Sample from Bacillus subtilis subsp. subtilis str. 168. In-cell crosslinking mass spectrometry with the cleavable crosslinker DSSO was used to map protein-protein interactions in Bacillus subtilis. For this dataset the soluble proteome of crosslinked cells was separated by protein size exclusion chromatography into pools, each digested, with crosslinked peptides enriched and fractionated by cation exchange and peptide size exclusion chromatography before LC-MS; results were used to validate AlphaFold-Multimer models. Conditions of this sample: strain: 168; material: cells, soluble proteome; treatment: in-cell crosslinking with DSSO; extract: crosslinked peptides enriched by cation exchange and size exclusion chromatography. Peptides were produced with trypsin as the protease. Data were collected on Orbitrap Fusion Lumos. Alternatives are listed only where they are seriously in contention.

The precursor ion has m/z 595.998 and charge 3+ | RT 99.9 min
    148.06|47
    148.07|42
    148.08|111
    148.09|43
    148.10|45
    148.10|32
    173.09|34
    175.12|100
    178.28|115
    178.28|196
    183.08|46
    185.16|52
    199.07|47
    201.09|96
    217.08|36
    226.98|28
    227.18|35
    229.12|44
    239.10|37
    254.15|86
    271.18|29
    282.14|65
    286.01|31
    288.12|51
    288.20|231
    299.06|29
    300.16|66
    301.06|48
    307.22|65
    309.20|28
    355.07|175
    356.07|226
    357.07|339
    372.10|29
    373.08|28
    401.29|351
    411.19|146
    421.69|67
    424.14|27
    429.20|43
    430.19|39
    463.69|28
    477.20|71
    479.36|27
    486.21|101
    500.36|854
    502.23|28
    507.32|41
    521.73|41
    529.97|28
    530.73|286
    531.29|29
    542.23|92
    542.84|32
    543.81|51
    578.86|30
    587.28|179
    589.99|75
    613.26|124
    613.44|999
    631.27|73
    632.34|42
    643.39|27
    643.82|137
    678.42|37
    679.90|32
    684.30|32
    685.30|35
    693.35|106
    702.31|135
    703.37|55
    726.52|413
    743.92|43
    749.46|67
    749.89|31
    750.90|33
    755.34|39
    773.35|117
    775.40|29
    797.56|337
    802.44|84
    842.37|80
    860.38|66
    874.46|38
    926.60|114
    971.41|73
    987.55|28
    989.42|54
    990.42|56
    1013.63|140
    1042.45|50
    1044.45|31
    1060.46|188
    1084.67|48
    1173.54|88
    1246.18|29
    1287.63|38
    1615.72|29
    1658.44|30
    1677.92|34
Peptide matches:
1. EAVEMAAASEALIVLLR - weak, 60%
2. EAVEMAAASEAIIVLLR - weak, 40%
Measured neutral mass: 1784.972 Da
Fragment annotation under the best match: 173.09 = a2, 175.12 = y1, 183.08 = b2-H2O, 199.07 = internal SE-H2O, 201.09 = b2, 217.08 = internal SE, 227.18 = internal LI, 229.12 = internal VE, 271.18 = y2-NH3, 282.14 = b3-H2O, 288.12 = internal ASE, 288.20 = y2, 300.16 = b3, 307.22 = y5++, 401.29 = y3, 411.19 = b4-H2O, 429.20 = b4, 500.36 = y4, 507.32 = y9++, 542.23 = b5-H2O, 542.84 = y10++, 589.99 = p-H2O+++, 613.26 = b6-H2O, 613.44 = y5, 631.27 = b6, 684.30 = b7-H2O, 702.31 = b7, 726.52 = y6, 743.92 = y14++, 755.34 = b8-H2O, 773.35 = b8, 797.56 = y7, 842.37 = b9-H2O, 860.38 = b9, 926.60 = y8, 971.41 = b10-H2O, 989.42 = b10, 990.42 = b10 iso1, 1013.63 = y9, 1042.45 = b11-H2O, 1060.46 = b11, 1084.67 = y10, 1173.54 = b12